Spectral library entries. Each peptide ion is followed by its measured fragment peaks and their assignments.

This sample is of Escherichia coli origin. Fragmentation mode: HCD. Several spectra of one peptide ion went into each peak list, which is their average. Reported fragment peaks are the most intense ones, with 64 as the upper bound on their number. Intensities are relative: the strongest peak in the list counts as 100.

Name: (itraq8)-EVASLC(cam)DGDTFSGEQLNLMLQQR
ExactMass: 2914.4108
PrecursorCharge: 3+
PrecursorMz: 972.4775
Mz: [101.072, 102.056, 104.054, 110.072, 130.066, 133.044, 136.076, 139.088, 141.094, 141.103, 143.101, 145.101, 145.111, 147.109, 149.117, 157.098, 158.094, 159.093, 159.105, 161.112, 162.095, 163.099, 163.112, 166.103, 175.120, 201.185, 203.185, 205.191, 219.195, 221.196, 223.202, 228.136, 259.095, 274.104, 303.179, 305.211, 323.223, 418.295, 431.239, 434.254, 448.117, 451.322, 533.325, 544.325, 547.342, 579.320, 604.363, 673.384, 675.365, 676.823, 691.393, 786.471, 788.448, 804.479, 902.493, 964.503, 1015.576, 1079.537, 1143.623, 1251.582, 1329.691, 1334.626, 1352.632, 1416.722]
ab: [48, 26, 18, 99, 22, 31, 55, 24, 16, 22, 44, 45, 22, 45, 27, 23, 14, 43, 14, 23, 17, 26, 28, 48, 74, 100, 24, 34, 81, 15, 25, 20, 31, 14, 36, 53, 36, 34, 60, 97, 24, 54, 66, 60, 12, 13, 60, 30, 63, 20, 45, 26, 31, 39, 74, 21, 37, 32, 39, 36, 33, 14, 15, 31]
ann: ["imm(Q)", "imm(E)", "imm(M)", null, null, "imm(C(cam))", null, null, null, null, null, null, null, null, null, null, "y1-17", null, null, null, null, null, null, null, "y1", null, null, null, null, null, null, "internal LN", null, "internal GDT", "y2", "cleaved tag", null, null, "y3", "b1", "internal C(cam)DGD", null, "b2", "y4", null, null, "b3", "b4-18", "y5", null, "b4", "b5-18", "y6", "b5", "y7", "b6", "y8", "b7", "y9", "b9", "y11", "b10-18", "b10", "y12"]
ID confidence: near certain

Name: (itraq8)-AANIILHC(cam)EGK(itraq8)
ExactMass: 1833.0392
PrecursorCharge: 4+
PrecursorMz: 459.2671
Mz: [101.071, 104.053, 110.072, 130.069, 139.087, 141.093, 141.103, 143.100, 145.100, 145.110, 147.109, 149.117, 153.109, 155.093, 157.098, 158.082, 159.092, 159.105, 160.088, 161.111, 162.095, 163.098, 163.112, 165.118, 166.062, 166.102, 171.077, 175.120, 183.114, 183.150, 186.088, 200.140, 201.184, 203.184, 205.190, 219.194, 221.195, 223.156, 223.201, 234.124, 251.151, 254.151, 259.094, 261.101, 298.098, 305.209, 323.220, 326.216, 364.235, 376.249, 390.208, 447.286, 451.316, 467.740, 489.282, 495.315, 495.813, 508.338, 524.278, 561.329, 588.347, 637.373, 659.385, 797.414]
ab: [8, 10, 96, 15, 10, 10, 12, 14, 17, 9, 19, 9, 88, 9, 14, 40, 22, 9, 18, 9, 16, 48, 20, 24, 13, 98, 8, 23, 8, 10, 8, 11, 53, 12, 11, 40, 10, 12, 13, 10, 30, 14, 100, 34, 12, 22, 20, 13, 7, 75, 7, 26, 28, 29, 15, 9, 9, 21, 9, 45, 18, 15, 35, 29]
ann: [null, null, "imm(H)", null, null, null, null, null, null, null, null, null, null, null, null, null, null, null, null, null, null, null, null, null, null, null, null, null, null, null, null, null, null, null, null, null, null, null, null, null, null, null, null, null, null, "cleaved tag", null, null, "internal ILH", "b1", "y4-18^2", "b2", "y1", "y5^2", null, null, null, "y2", "y6^2", "b3", null, "y3", null, "y4"]
ID confidence: near certain